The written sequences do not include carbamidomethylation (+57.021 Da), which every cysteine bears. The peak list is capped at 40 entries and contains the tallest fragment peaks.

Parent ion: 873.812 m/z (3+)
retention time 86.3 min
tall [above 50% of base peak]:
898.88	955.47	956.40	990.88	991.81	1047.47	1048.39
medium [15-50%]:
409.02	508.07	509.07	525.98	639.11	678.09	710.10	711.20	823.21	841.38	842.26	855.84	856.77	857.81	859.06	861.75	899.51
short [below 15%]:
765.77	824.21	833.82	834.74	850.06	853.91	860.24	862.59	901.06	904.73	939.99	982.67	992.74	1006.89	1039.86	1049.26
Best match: [Gln->pyro-Glu]-QTITVLALNNAAMGSLTSGHPLSVIK
ID confidence: probable
PTMs: cyclisation to pyroglutamate on the N-terminus
Elemental formula: C115H195N31O36S
Calculated mass: 2618.4102 Da
Explained intensity: 50%
Bonds covered: 5 of 25
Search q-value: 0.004
Measured neutral mass: 2618.414 Da
Residues whose order the peaks leave open: Q1-V5, N9-S18, G19-K26
Ion assignments:
850.06	y8
898.88	y18^2
955.47	y19^2
990.88	y20^2
1047.47	y21^2
525.98	b5
639.11	b6
710.10	b7
823.21	b8
409.02	b4-18
508.07	b5-18
904.73	b19-18^2
711.20	b7+i
824.21	b8+i

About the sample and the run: Protease used: trypsin. Frag. method: CID. Fragment tolerance: 0.5 m/z.